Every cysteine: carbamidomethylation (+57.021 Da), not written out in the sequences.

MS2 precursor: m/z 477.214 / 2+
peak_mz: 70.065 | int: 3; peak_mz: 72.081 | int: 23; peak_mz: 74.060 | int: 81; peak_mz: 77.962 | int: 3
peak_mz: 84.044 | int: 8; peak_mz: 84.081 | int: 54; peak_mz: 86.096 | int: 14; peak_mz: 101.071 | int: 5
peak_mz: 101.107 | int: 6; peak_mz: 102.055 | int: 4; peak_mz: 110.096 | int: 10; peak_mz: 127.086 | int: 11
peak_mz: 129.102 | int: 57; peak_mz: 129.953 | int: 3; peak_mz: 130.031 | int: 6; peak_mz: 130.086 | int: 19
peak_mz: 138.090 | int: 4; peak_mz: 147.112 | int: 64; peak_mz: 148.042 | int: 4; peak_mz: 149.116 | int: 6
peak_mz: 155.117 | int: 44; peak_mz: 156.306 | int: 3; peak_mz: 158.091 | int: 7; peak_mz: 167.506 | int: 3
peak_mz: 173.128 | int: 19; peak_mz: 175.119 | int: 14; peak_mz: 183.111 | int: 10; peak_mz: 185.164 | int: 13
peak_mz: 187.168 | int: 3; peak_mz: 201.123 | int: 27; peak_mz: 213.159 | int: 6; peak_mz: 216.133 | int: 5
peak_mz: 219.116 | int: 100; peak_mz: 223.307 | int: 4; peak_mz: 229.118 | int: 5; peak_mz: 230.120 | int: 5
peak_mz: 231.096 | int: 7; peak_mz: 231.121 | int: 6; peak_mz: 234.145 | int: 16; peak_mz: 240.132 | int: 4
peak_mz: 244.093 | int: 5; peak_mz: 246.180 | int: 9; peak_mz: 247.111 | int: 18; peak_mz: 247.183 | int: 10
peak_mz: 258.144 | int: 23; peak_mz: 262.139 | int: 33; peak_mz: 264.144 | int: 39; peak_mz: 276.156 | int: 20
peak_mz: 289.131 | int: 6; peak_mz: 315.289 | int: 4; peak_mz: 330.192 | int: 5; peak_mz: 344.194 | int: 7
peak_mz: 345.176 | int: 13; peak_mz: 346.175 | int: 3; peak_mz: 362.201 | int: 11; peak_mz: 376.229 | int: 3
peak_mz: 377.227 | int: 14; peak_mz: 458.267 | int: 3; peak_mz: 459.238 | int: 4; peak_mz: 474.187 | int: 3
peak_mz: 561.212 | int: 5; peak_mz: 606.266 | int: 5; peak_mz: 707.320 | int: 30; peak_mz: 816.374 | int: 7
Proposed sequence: M[+15.9949]VTEDQSK 99%
Mods: oxidation on M1
Calculated monoisotopic mass: 952.4172 Da
Matched intensity: 55%
Bonds covered: 5 of 7
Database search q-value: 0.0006
Protein match: Large ribosomal subunit protein mL39 (MRPL39, Q9NYK5)
Position in protein: 323-330
Observed mass: 952.413 Da
Order not shown by the fragments: M1-V2, E4-D5
Marked peaks: immonium V (72.08) | immonium T (74.06) | immonium E-18 (84.04) | immonium K-17 (84.08) | immonium Q (101.07) | immonium K (101.11) | immonium E (102.06) | y1-18 (129.10) | y1-17 (130.09) | y1 (147.11) | b2-64 (183.11) | y2-18 (216.13) | a2 (219.12) | y2 (234.15) | b2 (247.11) | y3-18 (344.19) | y3-17 (345.18) | y3 (362.20) | y5 (606.27) | y6 (707.32)

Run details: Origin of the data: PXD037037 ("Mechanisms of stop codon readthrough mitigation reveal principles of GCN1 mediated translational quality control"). Species listed for the study: Caenorhabditis elegans and Homo sapiens. The peptides result from digestion with trypsin. The spectra come from Q Exactive HF, and fragmentation was by HCD.